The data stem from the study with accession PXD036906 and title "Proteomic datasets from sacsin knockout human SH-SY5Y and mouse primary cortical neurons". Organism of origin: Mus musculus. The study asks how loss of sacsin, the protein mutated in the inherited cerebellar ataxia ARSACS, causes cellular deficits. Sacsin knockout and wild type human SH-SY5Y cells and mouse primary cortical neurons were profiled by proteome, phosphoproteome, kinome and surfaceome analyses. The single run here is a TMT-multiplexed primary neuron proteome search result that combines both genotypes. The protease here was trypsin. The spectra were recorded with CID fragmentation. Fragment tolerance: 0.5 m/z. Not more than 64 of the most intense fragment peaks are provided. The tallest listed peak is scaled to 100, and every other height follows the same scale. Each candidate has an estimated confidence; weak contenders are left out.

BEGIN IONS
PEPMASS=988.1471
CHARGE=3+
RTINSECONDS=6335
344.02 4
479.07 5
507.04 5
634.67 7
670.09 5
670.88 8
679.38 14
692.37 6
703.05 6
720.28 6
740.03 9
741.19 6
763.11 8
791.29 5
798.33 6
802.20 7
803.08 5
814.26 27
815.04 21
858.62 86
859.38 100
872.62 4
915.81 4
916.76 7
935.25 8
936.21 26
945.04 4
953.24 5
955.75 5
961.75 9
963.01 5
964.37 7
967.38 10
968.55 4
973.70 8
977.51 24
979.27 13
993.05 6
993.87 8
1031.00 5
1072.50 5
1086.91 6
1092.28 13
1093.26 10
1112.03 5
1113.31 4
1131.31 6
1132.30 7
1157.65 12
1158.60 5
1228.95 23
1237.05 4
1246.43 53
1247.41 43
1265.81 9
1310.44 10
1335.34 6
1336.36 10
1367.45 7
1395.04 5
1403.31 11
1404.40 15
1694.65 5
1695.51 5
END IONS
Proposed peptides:
1. [TMT6plex]-NYPVVSIEDPFDQDDWAAWSK[TMT6plex] with a sodium ion in place of a proton (+21.982 Da) (unlocalised), probability 90%
Source protein: Gamma-enolase (Eno2, P17183); Residues: 286-306
Matched peaks: [(344.02, "b1"), (479.07, "a2"), (507.04, "b2"), (679.38, "y9++"), (720.28, "y4"), (791.29, "y5"), (802.20, "b5"), (803.08, "b5 M+1"), (859.38, "y12++"), (936.21, "b14++"), (977.51, "y6"), (1092.28, "y7"), (1093.26, "y7 M+1"), (1131.31, "b8"), (1157.65, "b18++"), (1228.95, "y19++"), (1246.43, "b9"), (1247.41, "b9 M+1"), (1310.44, "y20++")]